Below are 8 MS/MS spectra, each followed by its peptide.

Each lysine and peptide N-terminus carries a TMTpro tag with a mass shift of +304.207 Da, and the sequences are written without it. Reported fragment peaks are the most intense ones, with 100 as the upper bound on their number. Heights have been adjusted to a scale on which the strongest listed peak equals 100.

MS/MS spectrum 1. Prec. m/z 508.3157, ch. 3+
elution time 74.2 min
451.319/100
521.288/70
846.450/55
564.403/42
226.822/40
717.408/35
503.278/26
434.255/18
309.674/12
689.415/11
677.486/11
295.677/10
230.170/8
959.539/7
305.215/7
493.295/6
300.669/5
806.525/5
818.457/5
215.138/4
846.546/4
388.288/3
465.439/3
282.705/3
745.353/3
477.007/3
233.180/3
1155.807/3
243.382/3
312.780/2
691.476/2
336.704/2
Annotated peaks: 451.319 = y1, 564.403 = y2, 282.705 = y2(2+), 677.486 = y3, 806.525 = y4, 434.255 = b1, 521.288 = b2, 717.408 = b4, 846.450 = b5, 959.539 = b6, 503.278 = b2-H2O, 493.295 = a2, 689.415 = a4, 818.457 = a5, 305.215 = cleaved tag
Sequence: ESPVELLK 0.99
Theoretical neutral mass: 1521.9263 Da | Protein match: Ribosomal protein uS12 methylthiotransferase RimO (rimO, Q6MGT1) | Measured neutral mass: 1521.925 Da

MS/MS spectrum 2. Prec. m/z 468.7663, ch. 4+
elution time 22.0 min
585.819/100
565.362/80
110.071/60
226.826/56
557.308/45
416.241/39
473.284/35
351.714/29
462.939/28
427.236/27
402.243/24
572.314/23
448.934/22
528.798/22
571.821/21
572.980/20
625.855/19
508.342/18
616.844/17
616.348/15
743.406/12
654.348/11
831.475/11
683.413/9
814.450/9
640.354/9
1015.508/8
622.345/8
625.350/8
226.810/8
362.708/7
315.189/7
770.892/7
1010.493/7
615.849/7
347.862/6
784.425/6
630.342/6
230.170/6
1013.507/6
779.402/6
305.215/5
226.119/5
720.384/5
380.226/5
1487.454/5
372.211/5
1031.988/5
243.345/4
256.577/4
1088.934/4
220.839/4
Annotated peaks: 508.342 = y2, 565.362 = y3, 351.714 = y4(2+), 380.226 = y5(2+), 347.862 = y8(3+), 831.475 = b6, 416.241 = b6(2+), 528.798 = b8(2+), 557.308 = b9(2+), 585.819 = b10(2+), 654.348 = b11(2+), 315.189 = b3-NH3(2+), 743.406 = b5-NH3, 372.211 = b5-NH3(2+), 814.450 = b6-NH3, 226.119 = int PQ, 110.071 = immonium H, 305.215 = cleaved tag
Sequence: RQGGGAPQGGHGGK 0.90
Theoretical neutral mass: 1871.0371 Da | Protein match: DEAD-box ATP-dependent RNA helicase RhpA (rhlE, Q6MR64) | Measured neutral mass: 1871.036 Da

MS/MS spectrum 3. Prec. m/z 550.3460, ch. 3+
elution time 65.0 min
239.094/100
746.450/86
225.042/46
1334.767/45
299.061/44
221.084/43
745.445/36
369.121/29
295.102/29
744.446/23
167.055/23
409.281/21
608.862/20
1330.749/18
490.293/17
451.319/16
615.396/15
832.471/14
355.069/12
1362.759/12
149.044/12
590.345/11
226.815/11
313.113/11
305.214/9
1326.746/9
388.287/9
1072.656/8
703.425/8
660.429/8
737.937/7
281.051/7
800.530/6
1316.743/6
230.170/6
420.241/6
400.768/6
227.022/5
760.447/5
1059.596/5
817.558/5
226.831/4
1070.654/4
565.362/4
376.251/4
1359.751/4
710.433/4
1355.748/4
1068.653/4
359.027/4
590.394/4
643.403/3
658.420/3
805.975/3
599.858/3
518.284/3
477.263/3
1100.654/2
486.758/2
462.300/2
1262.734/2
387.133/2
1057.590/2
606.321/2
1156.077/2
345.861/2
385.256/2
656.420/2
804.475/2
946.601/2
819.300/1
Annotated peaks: 451.319 = y1, 817.558 = y4, 409.281 = y4(2+), 946.601 = y5, 615.396 = y8(2+), 420.241 = b1, 477.263 = b2, 590.345 = b3, 703.425 = b4, 832.471 = b5, 599.858 = b8(2+), 590.394 = y2-NH3, 800.530 = y4-NH3, 400.768 = y4-NH3(2+), 804.475 = a5, 305.214 = cleaved tag
Sequence: DGLLEPLRK 0.90
Theoretical neutral mass: 1648.0169 Da | Protein match: Uncharacterized protein (Bd3262, Q6MIA4) | Measured neutral mass: 1648.016 Da

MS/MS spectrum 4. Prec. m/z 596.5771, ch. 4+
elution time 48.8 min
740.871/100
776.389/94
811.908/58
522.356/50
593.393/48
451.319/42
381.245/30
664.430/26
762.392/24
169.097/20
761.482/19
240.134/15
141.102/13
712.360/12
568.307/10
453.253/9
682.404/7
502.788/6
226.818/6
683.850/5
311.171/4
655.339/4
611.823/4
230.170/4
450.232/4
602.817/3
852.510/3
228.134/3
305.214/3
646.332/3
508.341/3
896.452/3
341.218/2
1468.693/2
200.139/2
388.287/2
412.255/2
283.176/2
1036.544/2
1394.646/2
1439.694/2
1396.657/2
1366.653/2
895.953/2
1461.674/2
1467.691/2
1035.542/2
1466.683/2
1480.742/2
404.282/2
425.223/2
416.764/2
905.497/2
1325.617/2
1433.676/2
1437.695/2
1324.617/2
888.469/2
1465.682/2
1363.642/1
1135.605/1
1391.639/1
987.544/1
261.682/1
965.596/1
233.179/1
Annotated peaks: 451.319 = y1, 522.356 = y2, 261.682 = y2(2+), 593.393 = y3, 664.430 = y4, 761.482 = y5, 381.245 = y5(2+), 416.764 = y6(2+), 404.282 = b1, 905.497 = b5, 453.253 = b5(2+), 502.788 = b6(2+), 1135.605 = b7, 568.307 = b7(2+), 611.823 = b8(2+), 655.339 = b9(2+), 683.850 = b10(2+), 712.360 = b11(2+), 1480.742 = b12, 740.871 = b12(2+), 776.389 = b13(2+), 811.908 = b14(2+), 895.953 = b16(2+), 888.469 = b5-NH3, 987.544 = b6-NH3, 602.817 = b8-H2O(2+), 646.332 = b9-H2O(2+), 141.102 = int AP-CO, 169.097 = int AP, 240.134 = int AAP, 311.171 = int AAPA, 305.214 = cleaved tag, 896.452 = b16(2+) M+1
Sequence: VTREDVMSSGGGAAPAAAK 0.99
Theoretical neutral mass: 2382.2822 Da | Protein match: Dihydrolipoamide acetyltransferase component of pyruvate dehydrogenase complex (pdhC, Q6MPR6) | Measured neutral mass: 2382.279 Da

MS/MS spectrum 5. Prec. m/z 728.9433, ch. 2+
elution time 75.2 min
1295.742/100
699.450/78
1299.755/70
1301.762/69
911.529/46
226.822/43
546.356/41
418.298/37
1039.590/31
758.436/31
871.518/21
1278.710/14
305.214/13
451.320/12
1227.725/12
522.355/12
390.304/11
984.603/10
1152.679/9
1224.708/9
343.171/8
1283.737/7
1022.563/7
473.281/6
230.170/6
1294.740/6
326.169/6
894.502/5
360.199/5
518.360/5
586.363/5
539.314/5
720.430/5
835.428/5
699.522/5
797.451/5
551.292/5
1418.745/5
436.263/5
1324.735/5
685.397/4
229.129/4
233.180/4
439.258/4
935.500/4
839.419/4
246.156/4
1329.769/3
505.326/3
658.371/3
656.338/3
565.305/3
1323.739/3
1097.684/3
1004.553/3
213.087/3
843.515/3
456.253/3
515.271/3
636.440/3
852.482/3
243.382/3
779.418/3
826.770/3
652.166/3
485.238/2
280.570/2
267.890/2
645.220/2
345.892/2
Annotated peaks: 246.156 = y2, 360.199 = y3, 473.281 = y4, 586.363 = y5, 699.450 = y6, 911.529 = y8, 1039.590 = y9, 418.298 = b1, 546.356 = b2, 758.436 = b4, 871.518 = b5, 984.603 = b6, 1097.684 = b7, 229.129 = y2-NH3, 343.171 = y3-NH3, 456.253 = y4-NH3, 797.451 = y7-NH3, 894.502 = y8-NH3, 1022.563 = y9-NH3, 390.304 = a1, 518.360 = a2, 720.430 = p-NH3(2+), 213.087 = int PD, 326.169 = int PDL, 439.258 = int PDLI, 305.214 = cleaved tag
Sequence: LQPDLILNAR 0.95
Theoretical neutral mass: 1455.8734 Da | Protein match: Formyl transferase N-terminal domain-containing protein (Bd3150, Q6MIK5) | Measured neutral mass: 1455.872 Da

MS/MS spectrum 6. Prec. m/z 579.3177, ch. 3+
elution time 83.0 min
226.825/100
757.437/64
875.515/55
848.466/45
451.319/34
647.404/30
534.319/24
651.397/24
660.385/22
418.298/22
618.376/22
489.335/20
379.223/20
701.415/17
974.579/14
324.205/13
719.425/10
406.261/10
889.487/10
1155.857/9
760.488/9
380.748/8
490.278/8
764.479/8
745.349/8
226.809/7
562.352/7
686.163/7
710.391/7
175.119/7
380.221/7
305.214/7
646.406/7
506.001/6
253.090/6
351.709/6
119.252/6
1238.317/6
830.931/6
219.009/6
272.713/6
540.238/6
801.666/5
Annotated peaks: 175.119 = y1, 490.278 = y4, 660.385 = y6, 757.437 = y7, 379.223 = y7(2+), 418.298 = b1, 489.335 = b2, 618.376 = b3, 719.425 = b4, 848.466 = b5, 701.415 = b4-H2O, 305.214 = cleaved tag
Sequence: IAETEMPGLMALR 0.99
Theoretical neutral mass: 1734.9333 Da | Protein match: Adenosylhomocysteinase (ahcY, Q6MNC0) | Measured neutral mass: 1734.931 Da
Apparently also in the isolation window: TQLIDVIAEK/3 at m/z 580.03, with 451.319 = y1, 534.319 = b2, 647.404 = b3, 651.397 = y3, 760.488 = b4, 764.479 = y4, 875.515 = b5, 974.579 = b6

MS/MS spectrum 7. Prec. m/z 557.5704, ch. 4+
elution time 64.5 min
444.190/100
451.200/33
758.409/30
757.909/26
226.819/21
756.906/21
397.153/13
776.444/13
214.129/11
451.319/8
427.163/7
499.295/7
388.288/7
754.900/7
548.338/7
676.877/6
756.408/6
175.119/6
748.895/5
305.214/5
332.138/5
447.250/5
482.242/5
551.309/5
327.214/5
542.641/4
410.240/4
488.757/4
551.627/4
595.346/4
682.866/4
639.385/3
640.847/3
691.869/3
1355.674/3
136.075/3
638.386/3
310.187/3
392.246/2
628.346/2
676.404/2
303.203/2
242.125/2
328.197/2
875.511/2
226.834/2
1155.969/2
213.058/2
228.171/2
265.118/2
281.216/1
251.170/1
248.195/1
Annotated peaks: 175.119 = y1, 499.295 = y4, 628.346 = y5, 595.346 = y7(2+), 676.877 = y8(2+), 392.246 = b1, 548.338 = b3, 776.444 = b5, 875.511 = b6, 136.075 = immonium Y, 305.214 = cleaved tag
Sequence: SVGLDVYEKEPLNR 0.90
Theoretical neutral mass: 2226.2505 Da | Protein match: Phosphoglycerate dehydrogenase (B9G79_11500, A0A1Z3N9J9) | Measured neutral mass: 2226.252 Da

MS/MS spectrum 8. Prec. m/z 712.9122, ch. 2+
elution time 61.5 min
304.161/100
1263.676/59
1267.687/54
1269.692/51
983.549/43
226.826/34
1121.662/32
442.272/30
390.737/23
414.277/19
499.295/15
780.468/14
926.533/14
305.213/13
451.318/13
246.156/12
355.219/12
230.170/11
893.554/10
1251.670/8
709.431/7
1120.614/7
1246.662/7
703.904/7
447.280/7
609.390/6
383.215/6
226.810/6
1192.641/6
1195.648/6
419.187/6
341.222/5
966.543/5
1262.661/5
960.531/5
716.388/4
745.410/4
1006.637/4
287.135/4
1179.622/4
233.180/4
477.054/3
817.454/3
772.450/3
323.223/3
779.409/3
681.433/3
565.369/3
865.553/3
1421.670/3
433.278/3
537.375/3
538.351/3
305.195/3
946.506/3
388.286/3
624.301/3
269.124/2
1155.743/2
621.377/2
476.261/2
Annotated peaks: 304.161 = y2, 419.187 = y3, 716.388 = y6, 926.533 = y8, 983.549 = y9, 442.272 = b1, 499.295 = b2, 709.431 = b4, 780.468 = b5, 390.737 = b5(2+), 893.554 = b6, 447.280 = b6(2+), 1006.637 = b7, 1121.662 = b8, 287.135 = y2-NH3, 414.277 = a1, 681.433 = a4, 865.553 = a6, 703.904 = p-H2O(2+), 305.213 = cleaved tag
Sequence: HGPLALIDER 0.99
Theoretical neutral mass: 1423.8108 Da | Protein match: Glutamine--fructose-6-phosphate aminotransferase [isomerizing] (glmS, Q6MHW0) | Measured neutral mass: 1423.810 Da

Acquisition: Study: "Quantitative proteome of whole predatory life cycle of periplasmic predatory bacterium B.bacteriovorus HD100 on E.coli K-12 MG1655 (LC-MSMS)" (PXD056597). The biological material was derived from Bdellovibrio bacteriovorus HD100. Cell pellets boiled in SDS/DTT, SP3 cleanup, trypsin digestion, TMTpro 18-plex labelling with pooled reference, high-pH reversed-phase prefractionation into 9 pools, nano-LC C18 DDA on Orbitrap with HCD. Digestion: trypsin. The instrument in this experiment was Orbitrap Fusion Lumos.